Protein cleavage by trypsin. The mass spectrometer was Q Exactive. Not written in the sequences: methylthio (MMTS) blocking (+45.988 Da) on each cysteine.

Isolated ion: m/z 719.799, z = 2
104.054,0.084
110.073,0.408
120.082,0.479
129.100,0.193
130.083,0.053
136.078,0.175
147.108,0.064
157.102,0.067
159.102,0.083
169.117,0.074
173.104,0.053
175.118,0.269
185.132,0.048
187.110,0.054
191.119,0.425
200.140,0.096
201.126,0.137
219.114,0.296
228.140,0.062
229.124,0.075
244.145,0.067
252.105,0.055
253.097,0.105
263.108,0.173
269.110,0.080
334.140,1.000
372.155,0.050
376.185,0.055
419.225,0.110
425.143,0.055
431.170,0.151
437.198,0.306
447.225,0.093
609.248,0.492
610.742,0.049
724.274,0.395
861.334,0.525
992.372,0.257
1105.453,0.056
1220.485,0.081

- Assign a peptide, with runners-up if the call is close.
  #1 AFDLMHDGDCLR | 0.99

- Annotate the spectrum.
  334.140 is b3; 861.334 is y7; 609.248 is y5; 120.082 is F immonium; 191.119 is a2; 110.073 is H immonium; 724.274 is y6; 437.198 is y3; 219.114 is b2; 175.118 is y1; 992.372 is y8; 431.170 is y7++; 447.225 is b4; 104.054 is M immonium; 1220.485 is y10; 1105.453 is y9; 425.143 is HDGD internal; 376.185 is FDL internal; 610.742 is y10++

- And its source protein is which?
  S-(hydroxymethyl)glutathione dehydrogenase (KY290_037106, A0ABQ7TUJ6), residues 361 to 372; it is shared, with other genes numbering 2.

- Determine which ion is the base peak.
  That's b3 at m/z 334.140, in other words the first 3 residues (AFD), charge 1+.

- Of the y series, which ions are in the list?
  y1, y3, y5, y6, y7, y8, y9 and y10.